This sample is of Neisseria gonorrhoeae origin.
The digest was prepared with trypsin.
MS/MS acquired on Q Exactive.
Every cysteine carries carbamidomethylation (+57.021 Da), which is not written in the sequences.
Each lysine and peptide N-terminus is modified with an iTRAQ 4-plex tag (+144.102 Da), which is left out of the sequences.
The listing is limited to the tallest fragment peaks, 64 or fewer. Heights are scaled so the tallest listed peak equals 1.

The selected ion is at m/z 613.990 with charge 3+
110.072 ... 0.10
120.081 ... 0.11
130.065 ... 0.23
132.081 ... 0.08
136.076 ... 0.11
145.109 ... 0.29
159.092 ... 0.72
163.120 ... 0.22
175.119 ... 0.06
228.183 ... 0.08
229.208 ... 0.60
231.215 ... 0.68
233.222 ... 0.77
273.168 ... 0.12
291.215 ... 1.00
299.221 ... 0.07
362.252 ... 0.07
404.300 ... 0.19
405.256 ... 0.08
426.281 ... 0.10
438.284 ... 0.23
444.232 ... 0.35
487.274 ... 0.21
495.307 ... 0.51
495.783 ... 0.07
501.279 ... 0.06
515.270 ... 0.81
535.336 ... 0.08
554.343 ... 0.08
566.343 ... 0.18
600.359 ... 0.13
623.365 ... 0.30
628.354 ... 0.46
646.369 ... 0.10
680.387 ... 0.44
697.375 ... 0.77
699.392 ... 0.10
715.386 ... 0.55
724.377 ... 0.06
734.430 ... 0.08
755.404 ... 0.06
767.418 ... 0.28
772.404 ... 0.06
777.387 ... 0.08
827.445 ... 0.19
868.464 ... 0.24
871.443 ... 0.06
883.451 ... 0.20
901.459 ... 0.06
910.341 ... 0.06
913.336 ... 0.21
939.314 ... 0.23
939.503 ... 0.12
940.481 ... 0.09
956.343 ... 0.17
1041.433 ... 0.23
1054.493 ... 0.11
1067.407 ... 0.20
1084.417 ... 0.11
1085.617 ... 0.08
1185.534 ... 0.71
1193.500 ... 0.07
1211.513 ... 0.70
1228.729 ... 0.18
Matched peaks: 291.215 (y1 +K) | 438.284 (y2 +F) | 495.307 (y3 +G) | 566.343 (y4 +A) | 623.365 (y5 +G) | 680.387 (y6 +G) | 767.418 (y7 +S) | 868.464 (y8 +T) | 939.503 (y9 +A) | 273.168 (b1 +Q) | 444.232 (b3 +GN) | 515.270 (b4 +A) | 628.354 (b5 +L) | 715.386 (b6 +S) | 901.459 (b7 +W) | 697.375 (b6-H2O) | 883.451 (b7-H2O) | 487.274 (a4) | 600.359 (a5) | 120.081 (imm. F) | 159.092 (imm. W) | 145.109 (cleaved tag)
Potential peptides:
1) QGNALSWATSGGAGFK (near certain, 99%)
PTMs: only the fixed ones
Molecular formula: C76[13C]6H126N22[15N]2O24
Intensity explained: 51%
Protein match: Small ribosomal subunit protein uS11 (rpsK, Q5F5V0)
Residues: 40-55
Measured neutral mass: 1838.948 Da
Stretches of unproven order: G2-N3